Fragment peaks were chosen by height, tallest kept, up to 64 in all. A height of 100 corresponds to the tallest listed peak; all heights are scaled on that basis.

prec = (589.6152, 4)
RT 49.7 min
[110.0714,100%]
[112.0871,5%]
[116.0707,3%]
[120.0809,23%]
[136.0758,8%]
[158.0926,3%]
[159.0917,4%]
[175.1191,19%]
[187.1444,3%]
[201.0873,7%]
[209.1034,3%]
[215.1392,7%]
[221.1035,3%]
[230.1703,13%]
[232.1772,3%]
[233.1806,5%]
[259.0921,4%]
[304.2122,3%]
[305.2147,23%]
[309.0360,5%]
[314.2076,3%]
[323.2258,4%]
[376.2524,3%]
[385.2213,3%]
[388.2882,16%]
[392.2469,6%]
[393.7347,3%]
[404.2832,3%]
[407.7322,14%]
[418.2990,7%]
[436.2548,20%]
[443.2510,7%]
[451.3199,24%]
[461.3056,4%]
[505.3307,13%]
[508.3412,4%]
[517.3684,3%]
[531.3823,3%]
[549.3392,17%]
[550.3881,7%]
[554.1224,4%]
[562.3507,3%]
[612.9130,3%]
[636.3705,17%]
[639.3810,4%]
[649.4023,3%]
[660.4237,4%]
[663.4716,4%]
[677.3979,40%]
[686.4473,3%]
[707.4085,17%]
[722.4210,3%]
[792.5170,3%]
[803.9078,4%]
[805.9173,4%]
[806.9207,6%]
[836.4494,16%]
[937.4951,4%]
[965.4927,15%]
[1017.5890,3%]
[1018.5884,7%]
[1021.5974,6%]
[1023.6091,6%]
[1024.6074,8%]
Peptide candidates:
  [+304.2071]-MIQHAVFK[+304.2071]ELVK[+304.2071] | 99%
Error: -0.5 ppm
Bonds covered: 11 of 11
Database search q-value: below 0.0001
Protein's organism: Homo sapiens
Neutral mass: 2354.432 Da
Residues the ladder does not order: none
Annotation:
[110.0714,100%] <H immonium>
[112.0871,5%] <n/a>
[116.0707,3%] <n/a>
[120.0809,23%] <F immonium>
[136.0758,8%] <n/a>
[158.0926,3%] <n/a>
[159.0917,4%] <n/a>
[175.1191,19%] <n/a>
[187.1444,3%] <n/a>
[201.0873,7%] <n/a>
[209.1034,3%] <int(HA)>
[215.1392,7%] <n/a>
[221.1035,3%] <n/a>
[230.1703,13%] <n/a>
[232.1772,3%] <n/a>
[233.1806,5%] <n/a>
[259.0921,4%] <n/a>
[304.2122,3%] <n/a>
[305.2147,23%] <whole tag>
[309.0360,5%] <n/a>
[314.2076,3%] <n/a>
[323.2258,4%] <n/a>
[376.2524,3%] <n/a>
[385.2213,3%] <n/a>
[388.2882,16%] <n/a>
[392.2469,6%] <n/a>
[393.7347,3%] <n/a>
[404.2832,3%] <n/a>
[407.7322,14%] <b4++>
[418.2990,7%] <n/a>
[436.2548,20%] <b1>
[443.2510,7%] <b5++>
[451.3199,24%] <y1>
[461.3056,4%] <n/a>
[505.3307,13%] <n/a>
[508.3412,4%] <n/a>
[517.3684,3%] <n/a>
[531.3823,3%] <n/a>
[549.3392,17%] <b2>
[550.3881,7%] <y2>
[554.1224,4%] <n/a>
[562.3507,3%] <int(K[+304.2071]E)>
[612.9130,3%] <y5++>
[636.3705,17%] <n/a>
[639.3810,4%] <n/a>
[649.4023,3%] <a3>
[660.4237,4%] <n/a>
[663.4716,4%] <y3>
[677.3979,40%] <b3>
[686.4473,3%] <y6++>
[707.4085,17%] <n/a>
[722.4210,3%] <n/a>
[792.5170,3%] <y4>
[803.9078,4%] <n/a>
[805.9173,4%] <n/a>
[806.9207,6%] <n/a>
[836.4494,16%] <n/a>
[937.4951,4%] <n/a>
[965.4927,15%] <n/a>
[1017.5890,3%] <n/a>
[1018.5884,7%] <n/a>
[1021.5974,6%] <n/a>
[1023.6091,6%] <n/a>
[1024.6074,8%] <n/a>

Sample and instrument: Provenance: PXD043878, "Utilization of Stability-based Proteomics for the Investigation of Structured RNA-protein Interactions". Source organism: Homo sapiens. Sample conditions: strain: LNCaP; material: nuclear lysate. Proteins were subjected to digestion with trypsin. The measurements used Orbitrap Exploris 480 as the mass spectrometer and HCD for fragmentation.